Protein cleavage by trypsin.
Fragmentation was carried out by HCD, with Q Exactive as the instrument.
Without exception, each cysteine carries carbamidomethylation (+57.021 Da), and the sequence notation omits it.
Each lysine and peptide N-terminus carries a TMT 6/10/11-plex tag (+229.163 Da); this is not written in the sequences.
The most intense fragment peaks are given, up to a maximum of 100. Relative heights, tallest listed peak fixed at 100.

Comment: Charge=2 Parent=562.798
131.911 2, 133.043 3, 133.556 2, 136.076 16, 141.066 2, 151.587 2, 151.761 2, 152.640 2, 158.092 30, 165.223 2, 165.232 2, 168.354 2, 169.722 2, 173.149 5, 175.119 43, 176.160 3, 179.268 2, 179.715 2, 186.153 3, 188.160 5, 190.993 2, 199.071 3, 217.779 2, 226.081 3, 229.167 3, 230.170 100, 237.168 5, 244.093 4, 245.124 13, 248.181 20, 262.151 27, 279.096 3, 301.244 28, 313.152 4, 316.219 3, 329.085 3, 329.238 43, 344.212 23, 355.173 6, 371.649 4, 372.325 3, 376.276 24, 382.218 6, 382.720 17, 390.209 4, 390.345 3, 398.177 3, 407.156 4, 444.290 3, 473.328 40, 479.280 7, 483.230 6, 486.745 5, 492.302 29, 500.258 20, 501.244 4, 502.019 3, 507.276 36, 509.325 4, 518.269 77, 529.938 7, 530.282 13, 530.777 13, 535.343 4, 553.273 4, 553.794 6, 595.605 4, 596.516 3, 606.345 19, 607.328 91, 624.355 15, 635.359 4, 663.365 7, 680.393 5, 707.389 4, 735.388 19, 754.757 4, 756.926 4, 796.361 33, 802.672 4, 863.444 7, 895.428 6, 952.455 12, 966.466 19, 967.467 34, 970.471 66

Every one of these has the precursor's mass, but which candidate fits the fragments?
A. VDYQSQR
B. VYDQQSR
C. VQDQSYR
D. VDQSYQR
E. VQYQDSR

B
Per candidate, the matched b and y ions number 7 for A, 10 for B, 4 for C, 4 for D and 5 for E.

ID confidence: 0.99
Ions assigned: imm. Y = 136.076, y1-NH3 = 158.092, y1 = 175.119, cleaved tag = 230.170, internal DQ = 244.093, y2-NH3 = 245.124, y2 = 262.151, internal YD = 279.096, a1 = 301.244, b1 = 329.238, y3 = 390.209, internal YDQ = 407.156, b2 = 492.302, y4-H2O = 500.258, y4-NH3 = 501.244, y4 = 518.269, precursor-H2O++ = 553.794, b3 = 607.328, a4 = 707.389, b4 = 735.388, y6 = 796.361, b5 = 863.444